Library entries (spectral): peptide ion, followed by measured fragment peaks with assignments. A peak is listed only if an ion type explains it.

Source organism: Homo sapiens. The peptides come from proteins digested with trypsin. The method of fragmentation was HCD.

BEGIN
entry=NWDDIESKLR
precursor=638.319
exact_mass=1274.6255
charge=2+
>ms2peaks
159.091  44 "imm(W)"
175.119  20 "y1"
216.134  3 "internal SK"
217.081  4 "internal ES"
273.134  76 "a2"
283.118  6 "b2-18"
284.103  25 "b2-17"
288.202  14 "y2"
301.129  17 "b2"
373.233  4 "y6^2"
416.153  7 "b3"
416.297  4 "y3"
430.742  3 "y7^2"
445.193  4 "internal DIES"
503.329  29 "y4"
531.184  6 "b4"
572.786  11 "y9-17^2"
614.356  5 "y5-18"
629.801  4 "precursor-17^2"
632.371  43 "y5"
745.455  48 "y6"
842.466  4 "y7-18"
860.482  44 "y7"
958.488  11 "y8-17"
975.511  100 "y8"
END
Reliability: high